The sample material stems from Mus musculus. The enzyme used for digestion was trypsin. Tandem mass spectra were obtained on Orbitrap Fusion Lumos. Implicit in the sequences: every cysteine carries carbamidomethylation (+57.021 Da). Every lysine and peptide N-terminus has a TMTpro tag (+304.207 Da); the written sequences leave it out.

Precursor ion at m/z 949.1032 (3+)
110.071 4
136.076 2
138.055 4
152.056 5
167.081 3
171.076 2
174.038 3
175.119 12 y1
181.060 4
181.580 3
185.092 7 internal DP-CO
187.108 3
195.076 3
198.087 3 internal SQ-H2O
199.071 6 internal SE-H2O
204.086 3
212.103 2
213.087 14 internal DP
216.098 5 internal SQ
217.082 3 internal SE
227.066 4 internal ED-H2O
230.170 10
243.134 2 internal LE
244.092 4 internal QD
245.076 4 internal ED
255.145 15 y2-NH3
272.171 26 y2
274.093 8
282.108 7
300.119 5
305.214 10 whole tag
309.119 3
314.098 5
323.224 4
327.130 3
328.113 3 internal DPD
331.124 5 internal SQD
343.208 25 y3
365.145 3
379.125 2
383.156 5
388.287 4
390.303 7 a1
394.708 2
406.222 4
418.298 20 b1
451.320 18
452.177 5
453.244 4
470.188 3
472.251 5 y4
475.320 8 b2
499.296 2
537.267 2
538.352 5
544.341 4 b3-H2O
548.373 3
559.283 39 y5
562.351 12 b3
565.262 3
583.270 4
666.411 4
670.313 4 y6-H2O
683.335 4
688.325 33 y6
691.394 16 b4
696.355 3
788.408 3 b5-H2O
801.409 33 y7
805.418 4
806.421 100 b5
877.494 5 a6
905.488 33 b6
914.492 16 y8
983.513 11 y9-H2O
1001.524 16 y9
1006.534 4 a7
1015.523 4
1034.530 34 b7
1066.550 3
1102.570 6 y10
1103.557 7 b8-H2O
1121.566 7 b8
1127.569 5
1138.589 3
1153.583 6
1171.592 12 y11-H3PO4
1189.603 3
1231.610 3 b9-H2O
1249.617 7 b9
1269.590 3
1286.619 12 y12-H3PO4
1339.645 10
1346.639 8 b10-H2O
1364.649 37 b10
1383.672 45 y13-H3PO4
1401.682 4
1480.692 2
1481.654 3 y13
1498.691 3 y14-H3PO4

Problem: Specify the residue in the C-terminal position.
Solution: R (arginine).

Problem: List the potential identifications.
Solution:
1) LGSEDVESQDPDS[Phospho]TSLLESEAPR, probability 95%

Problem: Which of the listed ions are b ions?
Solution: b1, b2, b3, b4, b5, b6, b7, b8, b9 and b10.

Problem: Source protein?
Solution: E3 ubiquitin-protein ligase TRIM47 (Trim47, Q8C0E3), residues 401 to 423.

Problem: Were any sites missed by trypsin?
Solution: It has none.

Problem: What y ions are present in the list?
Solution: y1, y2, y3, y4, y5, y6, y7, y8, y9, y10 and y13.